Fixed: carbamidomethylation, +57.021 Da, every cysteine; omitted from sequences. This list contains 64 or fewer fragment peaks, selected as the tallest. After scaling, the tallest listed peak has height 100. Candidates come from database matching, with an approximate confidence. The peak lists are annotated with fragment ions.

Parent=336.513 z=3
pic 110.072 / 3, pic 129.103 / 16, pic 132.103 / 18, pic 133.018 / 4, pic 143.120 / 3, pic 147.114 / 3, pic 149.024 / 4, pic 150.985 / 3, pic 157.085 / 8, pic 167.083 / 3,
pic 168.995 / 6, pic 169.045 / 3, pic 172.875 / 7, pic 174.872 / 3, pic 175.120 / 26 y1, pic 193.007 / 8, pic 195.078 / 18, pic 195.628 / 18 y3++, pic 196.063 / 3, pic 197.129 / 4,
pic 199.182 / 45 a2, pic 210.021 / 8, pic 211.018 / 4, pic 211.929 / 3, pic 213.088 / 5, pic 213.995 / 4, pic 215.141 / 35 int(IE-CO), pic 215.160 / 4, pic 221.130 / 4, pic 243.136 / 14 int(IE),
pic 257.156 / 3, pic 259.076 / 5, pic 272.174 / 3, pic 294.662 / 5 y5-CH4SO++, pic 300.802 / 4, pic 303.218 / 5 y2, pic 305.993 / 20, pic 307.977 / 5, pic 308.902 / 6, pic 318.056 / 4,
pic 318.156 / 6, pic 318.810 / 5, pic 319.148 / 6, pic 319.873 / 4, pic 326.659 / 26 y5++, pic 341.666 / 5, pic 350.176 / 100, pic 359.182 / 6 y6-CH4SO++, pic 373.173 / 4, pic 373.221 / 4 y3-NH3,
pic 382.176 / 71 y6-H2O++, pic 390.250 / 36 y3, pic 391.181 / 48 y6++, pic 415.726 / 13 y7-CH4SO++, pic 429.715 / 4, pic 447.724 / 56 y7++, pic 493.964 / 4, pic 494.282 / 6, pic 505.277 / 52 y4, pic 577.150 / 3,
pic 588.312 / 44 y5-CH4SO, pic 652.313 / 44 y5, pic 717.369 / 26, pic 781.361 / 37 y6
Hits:
1. IIEM(ox)DSKR (confident, 99%)
Mods: oxidation on M4
Monoisotopic mass: 1006.5117 Da
Bond coverage: 7 of 7
Protein match: Rab5 GDP/GTP exchange factor (RABGEF1, Q9UJ41)
Order not shown by the fragments: none

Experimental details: The specimen is from Homo sapiens. These are HCD spectra.